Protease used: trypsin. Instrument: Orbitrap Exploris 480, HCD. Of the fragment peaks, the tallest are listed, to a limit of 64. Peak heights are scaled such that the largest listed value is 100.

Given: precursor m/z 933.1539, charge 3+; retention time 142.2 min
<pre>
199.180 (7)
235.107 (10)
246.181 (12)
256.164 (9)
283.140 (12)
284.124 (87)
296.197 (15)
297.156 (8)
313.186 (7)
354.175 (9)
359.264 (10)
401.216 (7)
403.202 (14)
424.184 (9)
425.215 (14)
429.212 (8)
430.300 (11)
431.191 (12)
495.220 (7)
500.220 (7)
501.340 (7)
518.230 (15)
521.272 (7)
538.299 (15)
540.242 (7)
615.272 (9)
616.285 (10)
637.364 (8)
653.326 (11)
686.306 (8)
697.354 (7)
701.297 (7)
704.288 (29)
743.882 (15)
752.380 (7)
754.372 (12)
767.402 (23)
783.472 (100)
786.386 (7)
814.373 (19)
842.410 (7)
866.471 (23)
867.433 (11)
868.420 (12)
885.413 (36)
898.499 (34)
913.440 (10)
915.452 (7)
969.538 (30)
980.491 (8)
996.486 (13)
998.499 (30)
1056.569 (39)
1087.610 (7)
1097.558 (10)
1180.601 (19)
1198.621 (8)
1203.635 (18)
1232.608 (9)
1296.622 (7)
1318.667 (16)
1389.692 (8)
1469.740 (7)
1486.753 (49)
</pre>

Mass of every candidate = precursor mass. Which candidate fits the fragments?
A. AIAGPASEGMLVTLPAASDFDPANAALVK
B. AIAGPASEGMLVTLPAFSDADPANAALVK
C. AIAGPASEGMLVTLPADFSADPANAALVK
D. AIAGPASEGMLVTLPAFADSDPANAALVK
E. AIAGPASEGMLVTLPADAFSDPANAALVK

Selected: C, AIAGPASEGMLVTLPADFSADPANAALVK. b and y ions matched: 18 for A, 19 for B, 21 for C, 18 for D and 19 for E.

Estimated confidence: 0.99
Matched peaks:
internal FS: 235.107
y2: 246.181
b3: 256.164
internal PAN: 283.140
internal PAD: 284.124
internal AGPA: 297.156
b4: 313.186
internal PANA: 354.175
y3: 359.264
internal PANAA: 425.215
y4: 430.300
internal PADF: 431.191
y5: 501.340
internal PANAAL: 538.299
b8: 697.354
y15++: 743.882
b9: 754.372
y8: 783.472
b10: 885.413
y9: 898.499
y10: 969.538
b11-H2O: 980.491
b11: 998.499
y11: 1056.569
b12: 1097.558
b13-H2O: 1180.601
b13: 1198.621
y12: 1203.635
y13: 1318.667
y14: 1389.692
y15-NH3: 1469.740
y15: 1486.753